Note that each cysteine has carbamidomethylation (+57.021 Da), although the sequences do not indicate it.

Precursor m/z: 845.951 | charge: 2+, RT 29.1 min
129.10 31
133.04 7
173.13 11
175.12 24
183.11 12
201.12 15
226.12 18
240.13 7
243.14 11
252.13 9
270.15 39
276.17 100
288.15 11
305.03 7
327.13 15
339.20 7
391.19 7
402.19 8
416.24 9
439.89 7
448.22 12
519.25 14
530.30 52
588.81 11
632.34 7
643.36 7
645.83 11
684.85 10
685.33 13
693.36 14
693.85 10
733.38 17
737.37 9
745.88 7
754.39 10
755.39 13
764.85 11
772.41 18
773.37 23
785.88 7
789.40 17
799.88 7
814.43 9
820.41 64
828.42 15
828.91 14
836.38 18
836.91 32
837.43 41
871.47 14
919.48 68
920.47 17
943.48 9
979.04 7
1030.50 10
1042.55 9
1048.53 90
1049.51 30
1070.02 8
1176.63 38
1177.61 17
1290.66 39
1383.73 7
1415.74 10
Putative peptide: LSSLNKEVSTIQDTR [almost certain]
Modified residues: none
Molecular formula: C70H123N21O27
Backbone bonds with an ion: 14 of 14
Order taken from the database: none
Peak labels: 175.12 y1 +R | 276.17 y2 +T | 391.19 y3 +D | 519.25 y4 +Q | 632.34 y5 +I | 733.38 y6 +T | 820.41 y7 +S | 919.48 y8 +V | 1048.53 y9 +E | 1176.63 y10 +K | 588.81 y10(2+) | 1290.66 y11 +N | 645.83 y11(2+) | 789.40 y14(2+) +SSL | 201.12 b2 +LS | 288.15 b3 +S | 772.41 b7 | 871.47 b8 +V | 530.30 b10(2+) +ST | 1415.74 b13 +IQD | 402.19 y7-17(2+) | 1030.50 y9-18 | 693.36 y12-18(2+) | 693.85 y12-17(2+) | 737.37 y13-17(2+) | 183.11 b2-18 | 270.15 b3-18 | 754.39 b7-18 | 755.39 b7-17 | 1042.55 b10-17 | 173.13 a2 | 837.43 p-17(2+) | 243.14 NK internal

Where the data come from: The sample: run type: standard. Fragmentation | HCD. Origin: chemical peptide synthesis.